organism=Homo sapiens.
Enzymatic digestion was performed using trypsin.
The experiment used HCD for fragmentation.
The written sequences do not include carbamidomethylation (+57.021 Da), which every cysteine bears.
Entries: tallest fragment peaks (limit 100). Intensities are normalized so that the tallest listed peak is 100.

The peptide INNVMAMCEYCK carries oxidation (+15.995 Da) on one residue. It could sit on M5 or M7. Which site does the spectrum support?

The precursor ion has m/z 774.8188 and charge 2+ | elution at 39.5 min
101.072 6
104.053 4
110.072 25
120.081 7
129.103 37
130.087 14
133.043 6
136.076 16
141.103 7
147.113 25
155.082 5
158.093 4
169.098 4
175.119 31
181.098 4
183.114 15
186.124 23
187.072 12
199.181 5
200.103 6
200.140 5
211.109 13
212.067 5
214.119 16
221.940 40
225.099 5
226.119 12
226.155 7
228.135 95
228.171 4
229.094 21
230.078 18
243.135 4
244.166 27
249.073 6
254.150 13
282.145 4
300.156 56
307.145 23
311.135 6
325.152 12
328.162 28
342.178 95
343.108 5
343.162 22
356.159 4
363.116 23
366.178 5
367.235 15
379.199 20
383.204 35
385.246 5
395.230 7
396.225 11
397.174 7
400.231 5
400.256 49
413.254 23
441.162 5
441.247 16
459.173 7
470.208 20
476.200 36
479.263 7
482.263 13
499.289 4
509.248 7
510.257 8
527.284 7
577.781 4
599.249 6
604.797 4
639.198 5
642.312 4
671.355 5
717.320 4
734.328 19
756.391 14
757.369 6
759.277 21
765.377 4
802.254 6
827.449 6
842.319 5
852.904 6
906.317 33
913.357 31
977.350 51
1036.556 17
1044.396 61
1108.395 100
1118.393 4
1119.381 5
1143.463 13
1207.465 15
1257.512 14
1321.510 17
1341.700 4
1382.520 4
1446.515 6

The site of modification is M7; the peptide is INNVMAM[Oxidation]CEYCK. For y6 at 906.317 and y7 at 977.350, M7 gives a match and placement on M5 gives none.

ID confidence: 99%
Ions assigned: immonium M (104.053), y1-H2O (129.103), y1-NH3 (130.087), immonium C(cam) (133.043), immonium Y (136.076), y1 (147.113), a2 (200.140), b2-NH3 (211.109), b2 (228.135), y2 (307.145), b3-NH3 (325.152), internal-NNV (328.162), b3 (342.178), a4 (413.254), b4 (441.247), y3 (470.208), y4 (599.249), y5 (759.277), y6-CH4SO (842.319), y6 (906.317), y7-CH4SO (913.357), y7 (977.350), y8-CH4SO (1044.396), y8 (1108.395), y9-CH4SO (1143.463), y9 (1207.465), y10-CH4SO (1257.512), y10 (1321.510)